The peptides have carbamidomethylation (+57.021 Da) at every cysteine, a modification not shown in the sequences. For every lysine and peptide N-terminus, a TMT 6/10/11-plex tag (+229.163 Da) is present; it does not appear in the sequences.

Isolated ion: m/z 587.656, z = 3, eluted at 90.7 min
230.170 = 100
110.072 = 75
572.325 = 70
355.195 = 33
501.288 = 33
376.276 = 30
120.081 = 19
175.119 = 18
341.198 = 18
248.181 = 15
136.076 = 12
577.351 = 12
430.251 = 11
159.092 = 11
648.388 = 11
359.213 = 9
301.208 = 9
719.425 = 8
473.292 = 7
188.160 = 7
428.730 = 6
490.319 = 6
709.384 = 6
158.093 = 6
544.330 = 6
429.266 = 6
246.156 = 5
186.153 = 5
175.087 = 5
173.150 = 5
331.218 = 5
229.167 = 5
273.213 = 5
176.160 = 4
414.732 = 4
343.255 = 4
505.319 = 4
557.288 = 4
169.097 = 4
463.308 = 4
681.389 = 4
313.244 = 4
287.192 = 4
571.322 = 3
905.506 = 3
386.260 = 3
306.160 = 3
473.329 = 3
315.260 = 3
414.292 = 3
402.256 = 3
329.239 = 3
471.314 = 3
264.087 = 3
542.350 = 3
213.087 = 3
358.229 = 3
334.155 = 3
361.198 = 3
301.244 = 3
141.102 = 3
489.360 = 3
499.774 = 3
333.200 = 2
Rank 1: EAAAHFWAASNK
Assignment confidence: secure
Mods: only the fixed ones; Elemental formula: C75[13C]8H123N19[15N]2O21; Calculated mass: 1759.9411 Da; Intensity explained: 70%; Cleavages seen: 11 of 11; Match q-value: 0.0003; Protein's organism: Emiliania huxleyi; Neutral mass: 1759.946 Da; Residues whose order the peaks leave open: none
Labelled peaks: tag ion at 230.170 | immonium H at 110.072 | b4 at 572.325 | b5 2+ at 355.195 | b3 at 501.288 | y1 at 376.276 | immonium F at 120.081 | y3 at 577.351 | b2 at 430.251 | immonium W at 159.092 | y4 at 648.388 | b1 at 359.213 | y5 at 719.425 | a3 at 473.292 | b6 2+ at 428.730 | y2 at 490.319 | b5 at 709.384 | a4 at 544.330 | a1 at 331.218 | b8 2+ at 557.288 | a5 at 681.389 | y6 at 905.506 | int(FW-CO) at 306.160 | a2 at 402.256 | int(FW) at 334.155

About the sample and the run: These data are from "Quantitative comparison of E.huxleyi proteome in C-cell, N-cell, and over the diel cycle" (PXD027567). The biological material was derived from Emiliania huxleyi. Proteolysis was carried out with trypsin. The instrument in this experiment was Q Exactive HF; ions were fragmented by HCD.